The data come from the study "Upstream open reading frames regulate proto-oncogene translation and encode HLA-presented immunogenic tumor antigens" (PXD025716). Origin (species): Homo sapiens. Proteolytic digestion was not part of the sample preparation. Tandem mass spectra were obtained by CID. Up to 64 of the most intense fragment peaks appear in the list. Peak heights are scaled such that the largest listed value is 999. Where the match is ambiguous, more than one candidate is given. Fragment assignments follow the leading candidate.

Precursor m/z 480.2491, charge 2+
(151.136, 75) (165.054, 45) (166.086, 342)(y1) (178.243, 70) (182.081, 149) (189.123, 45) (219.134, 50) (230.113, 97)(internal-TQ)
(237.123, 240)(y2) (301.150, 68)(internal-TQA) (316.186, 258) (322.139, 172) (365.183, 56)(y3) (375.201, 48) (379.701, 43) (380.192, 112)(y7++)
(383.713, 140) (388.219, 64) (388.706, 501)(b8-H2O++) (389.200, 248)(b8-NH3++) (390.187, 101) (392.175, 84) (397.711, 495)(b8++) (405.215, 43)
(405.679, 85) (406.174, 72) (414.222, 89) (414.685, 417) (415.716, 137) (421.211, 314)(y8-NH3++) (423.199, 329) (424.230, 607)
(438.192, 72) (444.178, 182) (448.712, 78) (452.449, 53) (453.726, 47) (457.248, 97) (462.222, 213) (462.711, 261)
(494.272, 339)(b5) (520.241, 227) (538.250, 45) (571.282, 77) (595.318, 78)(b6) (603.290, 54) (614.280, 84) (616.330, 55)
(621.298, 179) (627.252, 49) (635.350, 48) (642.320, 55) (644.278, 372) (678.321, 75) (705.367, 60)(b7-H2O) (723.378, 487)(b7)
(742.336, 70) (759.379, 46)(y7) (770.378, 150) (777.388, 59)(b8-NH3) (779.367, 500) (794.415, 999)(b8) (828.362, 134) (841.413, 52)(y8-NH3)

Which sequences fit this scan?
{"TVHGVTQAF": "99%"}
Looks chimeric with: HGIDPTGTY [z=2] - y1 182.08, b4 423.20, y5 538.25, b6 621.30, b7 678.32, b8 779.37